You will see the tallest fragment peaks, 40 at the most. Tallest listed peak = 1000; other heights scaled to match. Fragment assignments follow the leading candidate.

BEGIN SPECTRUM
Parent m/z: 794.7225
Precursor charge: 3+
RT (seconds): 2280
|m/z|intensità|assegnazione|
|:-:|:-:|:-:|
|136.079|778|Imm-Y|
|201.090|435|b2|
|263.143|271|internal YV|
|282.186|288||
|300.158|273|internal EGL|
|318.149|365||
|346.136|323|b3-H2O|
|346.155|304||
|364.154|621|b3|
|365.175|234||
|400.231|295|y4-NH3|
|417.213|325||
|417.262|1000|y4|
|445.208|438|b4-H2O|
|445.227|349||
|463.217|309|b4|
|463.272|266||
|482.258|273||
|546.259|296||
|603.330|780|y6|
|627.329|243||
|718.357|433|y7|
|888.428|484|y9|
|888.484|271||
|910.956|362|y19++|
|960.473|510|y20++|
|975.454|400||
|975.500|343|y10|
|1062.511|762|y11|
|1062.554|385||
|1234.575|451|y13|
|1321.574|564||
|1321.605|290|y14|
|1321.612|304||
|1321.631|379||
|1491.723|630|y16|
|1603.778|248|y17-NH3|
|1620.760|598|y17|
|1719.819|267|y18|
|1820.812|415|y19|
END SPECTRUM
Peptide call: EAYVVTVEGLSGDSSGLDADGGKR [0.99]
PTMs: none
Monoisotopic mass: 2381.1347 Da
Mass error: +4.6 ppm
Intensity explained: 68%
Bonds covered: 15 of 23
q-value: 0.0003
Precursor neutral mass: 2381.146 Da
Order taken from the database: E1-A2, G9-L10, G12-D13, G16-L17, A19-D20, G21-R24

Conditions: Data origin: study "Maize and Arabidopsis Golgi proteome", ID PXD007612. Organisms in this study: Arabidopsis thaliana and Zea mays. The study compares the proteomes of ER and Golgi membranes isolated by flotation centrifugation from etiolated maize coleoptiles and young Arabidopsis leaves, focusing on cell wall synthesis enzymes. Maize Golgi membranes were further separated by free-flow electrophoresis into fractions to examine how the proteins are distributed across them. The digestion used trypsin. The spectra were recorded on TripleTOF 5600.